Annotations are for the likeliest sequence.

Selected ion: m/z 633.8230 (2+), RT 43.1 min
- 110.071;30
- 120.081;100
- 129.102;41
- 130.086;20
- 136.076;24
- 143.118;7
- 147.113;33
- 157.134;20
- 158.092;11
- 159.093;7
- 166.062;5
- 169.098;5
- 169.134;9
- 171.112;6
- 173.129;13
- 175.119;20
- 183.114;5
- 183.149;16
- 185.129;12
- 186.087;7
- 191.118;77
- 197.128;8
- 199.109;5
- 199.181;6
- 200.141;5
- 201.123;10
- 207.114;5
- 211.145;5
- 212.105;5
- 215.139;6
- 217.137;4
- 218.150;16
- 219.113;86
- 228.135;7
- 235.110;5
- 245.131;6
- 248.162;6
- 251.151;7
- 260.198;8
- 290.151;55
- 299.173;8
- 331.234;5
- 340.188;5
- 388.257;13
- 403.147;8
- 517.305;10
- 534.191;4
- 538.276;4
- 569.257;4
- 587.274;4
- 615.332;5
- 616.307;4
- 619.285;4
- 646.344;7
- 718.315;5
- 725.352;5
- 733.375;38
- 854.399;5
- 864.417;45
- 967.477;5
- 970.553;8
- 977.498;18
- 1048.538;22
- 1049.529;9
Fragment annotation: {"immonium F": 120.08, "y1-18": 129.10, "y1-17": 130.09, "internal GI-28": 143.12, "y1": 147.11, "internal AL-28": 157.13, "internal GI": 171.11, "internal AL": 185.13, "a2": 191.12, "y2-18": 200.14, "y2-17": 201.12, "internal LM-28": 217.14, "y2": 218.15, "b2": 219.11, "internal LM": 245.13, "b3": 290.15, "y3": 331.23, "y4": 388.26, "internal SEEG": 403.15, "y5": 517.31, "y6": 646.34, "y7": 733.38, "y8": 864.42, "y9": 977.50, "y10": 1048.54}
Candidate: AFALMSEEGIAK
Confidence: confident, 99%
Elemental formula: C56H91N13O18S
Error: -0.9 ppm
Intensity explained: 69%
Bond coverage: 10 of 11
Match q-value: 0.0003
Order not shown by the fragments: A1-F2

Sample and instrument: Proteolysis was carried out with trypsin. The data were collected using HCD fragmentation.